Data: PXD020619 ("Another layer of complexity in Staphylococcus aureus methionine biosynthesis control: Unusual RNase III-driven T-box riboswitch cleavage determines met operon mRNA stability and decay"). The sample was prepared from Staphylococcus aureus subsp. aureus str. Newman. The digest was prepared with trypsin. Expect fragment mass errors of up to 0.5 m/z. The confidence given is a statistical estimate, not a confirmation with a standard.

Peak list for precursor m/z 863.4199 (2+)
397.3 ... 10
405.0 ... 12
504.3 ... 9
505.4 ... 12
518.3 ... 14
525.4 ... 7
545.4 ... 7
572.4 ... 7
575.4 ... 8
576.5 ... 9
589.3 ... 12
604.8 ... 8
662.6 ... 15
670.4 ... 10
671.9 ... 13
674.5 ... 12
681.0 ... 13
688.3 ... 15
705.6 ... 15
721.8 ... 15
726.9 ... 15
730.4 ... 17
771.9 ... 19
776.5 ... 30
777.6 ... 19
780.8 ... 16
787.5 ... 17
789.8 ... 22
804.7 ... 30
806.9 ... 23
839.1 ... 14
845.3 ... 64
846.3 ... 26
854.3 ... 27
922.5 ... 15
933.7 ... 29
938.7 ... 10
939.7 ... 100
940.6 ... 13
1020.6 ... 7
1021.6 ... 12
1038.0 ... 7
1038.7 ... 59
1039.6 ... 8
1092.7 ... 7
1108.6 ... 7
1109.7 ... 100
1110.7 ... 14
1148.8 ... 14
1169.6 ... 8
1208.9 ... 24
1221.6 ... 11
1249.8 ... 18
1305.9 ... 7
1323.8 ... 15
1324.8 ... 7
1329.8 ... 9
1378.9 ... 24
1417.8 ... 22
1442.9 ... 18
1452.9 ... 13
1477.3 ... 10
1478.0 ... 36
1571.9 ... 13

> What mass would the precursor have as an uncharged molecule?
1724.825 Da, which is the difference m/z − 1.00728 multiplied by 2.

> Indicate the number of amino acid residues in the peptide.
It has 14 residues.

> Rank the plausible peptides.
LC[+57.0215]EDVAVYNHQIEK[+8.0142]
Estimated confidence: confident, 99%
Other candidates: none

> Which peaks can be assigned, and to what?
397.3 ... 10 y3
405.0 ... 12 unknown
504.3 ... 9 unknown
505.4 ... 12 unknown
518.3 ... 14 b4
525.4 ... 7 y4
545.4 ... 7 unknown
572.4 ... 7 unknown
575.4 ... 8 unknown
576.5 ... 9 unknown
589.3 ... 12 unknown
604.8 ... 8 unknown
662.6 ... 15 y5 or y11 2+
670.4 ... 10 b6-H2O
671.9 ... 13 unknown
674.5 ... 12 unknown
681.0 ... 13 unknown
688.3 ... 15 b6
705.6 ... 15 unknown
721.8 ... 15 unknown
726.9 ... 15 y12 2+
730.4 ... 17 unknown
771.9 ... 19 unknown
776.5 ... 30 y6
777.6 ... 19 y6 13C
780.8 ... 16 unknown
787.5 ... 17 b7
789.8 ... 22 unknown
804.7 ... 30 unknown
806.9 ... 23 y13 2+
839.1 ... 14 unknown
845.3 ... 64 unknown
846.3 ... 26 unknown
854.3 ... 27 unknown
922.5 ... 15 unknown
933.7 ... 29 unknown
938.7 ... 10 unknown
939.7 ... 100 y7
940.6 ... 13 y7 13C
1020.6 ... 7 y8-H2O
1021.6 ... 12 y8-NH3
1038.0 ... 7 unknown
1038.7 ... 59 y8
1039.6 ... 8 y8 13C
1092.7 ... 7 y9-NH3
1108.6 ... 7 unknown
1109.7 ... 100 y9
1110.7 ... 14 y9 13C
1148.8 ... 14 unknown
1169.6 ... 8 unknown
1208.9 ... 24 y10
1221.6 ... 11 unknown
1249.8 ... 18 unknown
1305.9 ... 7 y11-H2O
1323.8 ... 15 y11
1324.8 ... 7 y11 13C
1329.8 ... 9 b11
1378.9 ... 24 unknown
1417.8 ... 22 unknown
1442.9 ... 18 b12
1452.9 ... 13 y12
1477.3 ... 10 unknown
1478.0 ... 36 unknown
1571.9 ... 13 b13

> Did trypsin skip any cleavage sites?
Missed cleavages: none.